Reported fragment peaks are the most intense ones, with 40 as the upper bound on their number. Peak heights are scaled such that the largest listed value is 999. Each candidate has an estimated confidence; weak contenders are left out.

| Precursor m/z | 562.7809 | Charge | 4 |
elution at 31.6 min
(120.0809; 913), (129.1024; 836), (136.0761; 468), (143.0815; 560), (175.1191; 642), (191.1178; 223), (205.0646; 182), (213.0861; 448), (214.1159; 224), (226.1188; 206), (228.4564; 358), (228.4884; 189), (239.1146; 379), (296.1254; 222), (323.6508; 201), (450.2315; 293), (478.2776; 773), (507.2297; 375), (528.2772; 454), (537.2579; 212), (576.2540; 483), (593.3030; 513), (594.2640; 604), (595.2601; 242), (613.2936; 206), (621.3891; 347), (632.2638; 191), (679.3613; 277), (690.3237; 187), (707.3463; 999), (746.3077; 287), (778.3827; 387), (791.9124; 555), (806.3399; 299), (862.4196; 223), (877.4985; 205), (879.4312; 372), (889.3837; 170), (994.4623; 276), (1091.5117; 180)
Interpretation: AAAFM[Oxidation]GTPQNQTHQQPHVLR [probable, 90%]
PTMs: oxidation on M5 | Chemical formula: C96H150N32O29S | Calculated monoisotopic mass: 2247.0967 Da | Intensity explained: 28% | Bonds covered: 7 of 19 | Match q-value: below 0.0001 | Species: Homo sapiens | Neutral mass: 2247.094 Da
Explained peaks: {"imm F": 120.0809, "b2": 143.0815, "y1": 175.1191, "b3": 214.1159, "y13^3": 528.2772, "y5": 621.3891, "y11^2": 679.3613, "y13^2": 791.9124, "y7": 877.4985}

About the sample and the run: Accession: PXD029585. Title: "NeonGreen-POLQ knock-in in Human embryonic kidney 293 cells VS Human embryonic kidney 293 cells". Organism of origin: Homo sapiens. Recorded for this sample: strain: HEK-293T; material: nuclear extract; extract: mNeonGreen-Trap immunoprecipitation. Proteins were proteolysed with trypsin. Mass spectrometer Orbitrap Exploris 480, fragmentation HCD.